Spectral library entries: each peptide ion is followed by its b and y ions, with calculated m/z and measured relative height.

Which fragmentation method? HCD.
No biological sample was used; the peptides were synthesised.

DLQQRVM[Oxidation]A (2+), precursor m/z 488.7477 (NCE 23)
229.118 ... 45 = b2, 237.090 ... 40 = y2, 321.172 ... 2 = b5++, 336.159 ... 16 = y3, 357.177 ... 19 = b3, 370.706 ... 7 = b6++, 374.692 ... 54 = y6++, 431.234 ... 9 = y7++, 444.224 ... 34 = b7++, 485.235 ... 4 = b4
492.260 ... 28 = y4, 620.318 ... 89 = y5, 641.337 ... 23 = b5, 740.405 ... 48 = b6, 748.377 ... 100 = y6

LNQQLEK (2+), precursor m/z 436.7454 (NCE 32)
147.113 ... 45 = y1, 228.134 ... 25 = b2, 276.155 ... 12 = y2, 389.239 ... 19 = y3, 484.251 ... 16 = b4, 517.298 ... 9 = y4, 645.357 ... 35 = y5, 759.400 ... 100 = y6

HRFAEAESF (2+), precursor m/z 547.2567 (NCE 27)
166.086 ... 48 = y1, 253.118 ... 76 = y2, 294.167 ... 9 = b2, 321.161 ... 7 = b5++, 356.680 ... 24 = b6++, 382.161 ... 5 = y3, 421.201 ... 73 = b7++, 453.198 ... 2 = y4, 464.717 ... 100 = b8++, 512.273 ... 8 = b4
641.315 ... 25 = b5, 712.353 ... 27 = b6, 841.395 ... 94 = b7, 928.427 ... 29 = b8, 956.447 ... 4 = y8

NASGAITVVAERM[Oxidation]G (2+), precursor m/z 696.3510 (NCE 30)
186.087 ... 47 = b2, 273.119 ... 10 = b3, 330.141 ... 9 = b4, 379.176 ... 13 = y3, 401.178 ... 40 = b5, 508.218 ... 18 = y4, 514.262 ... 13 = b6, 579.255 ... 37 = y5, 615.310 ... 9 = b7, 639.330 ... 3 = y13++
678.324 ... 71 = y6, 714.378 ... 5 = b8, 777.392 ... 36 = y7, 878.440 ... 100 = y8, 991.524 ... 49 = y9, 1062.561 ... 13 = y10, 1119.583 ... 34 = y11, 1169.627 ... 3 = b12, 1206.615 ... 31 = y12

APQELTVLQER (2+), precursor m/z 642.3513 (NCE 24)
169.097 ... 14 = b2, 297.156 ... 5 = b3, 304.162 ... 5 = y2, 426.198 ... 23 = b4, 432.220 ... 18 = y3, 539.282 ... 23 = b5, 545.304 ... 27 = y4, 558.306 ... 14 = y9++, 606.833 ... 100 = y10++, 640.330 ... 9 = b6
644.373 ... 23 = y5, 745.420 ... 59 = y6, 858.504 ... 32 = y7, 987.547 ... 32 = y8, 1115.605 ... 27 = y9

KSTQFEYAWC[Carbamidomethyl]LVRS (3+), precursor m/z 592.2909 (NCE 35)
106.050 ... 5 = y1, 159.095 ... 83 = b3++, 216.134 ... 2 = b2, 262.151 ... 16 = y2, 317.182 ... 2 = b3, 317.671 ... 7 = y5++, 361.179 ... 2 = b6++, 361.219 ... 30 = y3, 410.710 ... 4 = y6++, 445.241 ... 8 = b4
474.303 ... 55 = y4, 478.230 ... 2 = b8++, 592.309 ... 15 = b5, 634.334 ... 100 = y5, 651.285 ... 2 = b10++, 721.352 ... 33 = b6, 757.361 ... 1 = b12++, 820.413 ... 53 = y6, 835.411 ... 1 = b13++, 884.415 ... 17 = b7
891.451 ... 16 = y7, 955.452 ... 25 = b8, 1054.514 ... 7 = y8, 1141.531 ... 3 = b9

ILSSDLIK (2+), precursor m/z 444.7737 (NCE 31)
147.113 ... 10 = y1, 227.175 ... 13 = b2, 260.197 ... 20 = y2, 373.281 ... 11 = y3, 516.266 ... 16 = b5, 575.340 ... 7 = y5, 629.350 ... 3 = b6, 662.372 ... 100 = y6, 775.456 ... 46 = y7

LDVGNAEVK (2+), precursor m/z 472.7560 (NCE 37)
147.113 ... 35 = y1, 229.118 ... 100 = b2, 246.181 ... 70 = y2, 328.187 ... 2 = b3, 375.224 ... 21 = y3, 385.208 ... 1 = b4, 446.261 ... 29 = y4, 560.304 ... 14 = y5, 617.325 ... 84 = y6, 716.394 ... 49 = y7
831.421 ... 34 = y8

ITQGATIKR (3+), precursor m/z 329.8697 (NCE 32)
175.119 ... 48 = y1, 208.653 ... 1 = y3++, 215.139 ... 3 = b2, 259.176 ... 7 = y4++, 294.695 ... 4 = y5++, 303.214 ... 28 = y2, 323.206 ... 5 = y6++, 343.198 ... 1 = b3, 387.235 ... 2 = y7++, 416.298 ... 22 = y3
517.346 ... 33 = y4, 588.383 ... 19 = y5, 645.404 ... 100 = y6, 773.463 ... 5 = y7

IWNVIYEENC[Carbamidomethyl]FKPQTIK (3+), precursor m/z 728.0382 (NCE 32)
147.113 ... 42 = y1, 260.197 ... 11 = y2, 300.171 ... 79 = b2, 361.245 ... 15 = y3, 414.214 ... 58 = b3, 489.303 ... 5 = y4, 513.282 ... 16 = b4, 586.356 ... 100 = y5, 626.366 ... 3 = b5, 632.821 ... 18 = y10++
697.343 ... 22 = y11++, 714.451 ... 20 = y6, 778.874 ... 60 = y12++, 835.416 ... 52 = y13++, 861.519 ... 13 = y7, 884.951 ... 11 = y14++, 941.972 ... 25 = y15++, 1021.550 ... 14 = y8, 1035.012 ... 5 = y16++, 1135.593 ... 17 = y9
1264.635 ... 18 = y10, 1393.678 ... 18 = y11, 1556.741 ... 21 = y12, 1669.825 ... 5 = y13

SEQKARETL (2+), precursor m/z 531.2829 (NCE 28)
132.102 ... 7 = y1, 217.082 ... 60 = b2, 233.150 ... 13 = y2, 345.140 ... 24 = b3, 350.690 ... 3 = b6++, 359.216 ... 3 = y6++, 362.192 ... 3 = y3, 423.246 ... 80 = y7++, 465.736 ... 43 = b8++, 487.767 ... 12 = y8++
518.293 ... 27 = y4, 544.273 ... 8 = b5, 589.330 ... 100 = y5, 700.374 ... 5 = b6, 717.425 ... 98 = y6, 829.416 ... 14 = b7, 845.484 ... 83 = y7, 930.464 ... 5 = b8

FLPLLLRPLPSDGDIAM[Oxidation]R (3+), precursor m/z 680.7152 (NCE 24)
261.160 ... 21 = b2, 471.297 ... 2 = b4, 489.221 ... 9 = y9++, 584.381 ... 2 = b5, 672.340 ... 9 = y12++, 678.324 ... 5 = y6, 728.882 ... 19 = y13++, 785.424 ... 30 = y14++, 841.967 ... 12 = y15++, 890.493 ... 100 = y16++
977.436 ... 2 = y9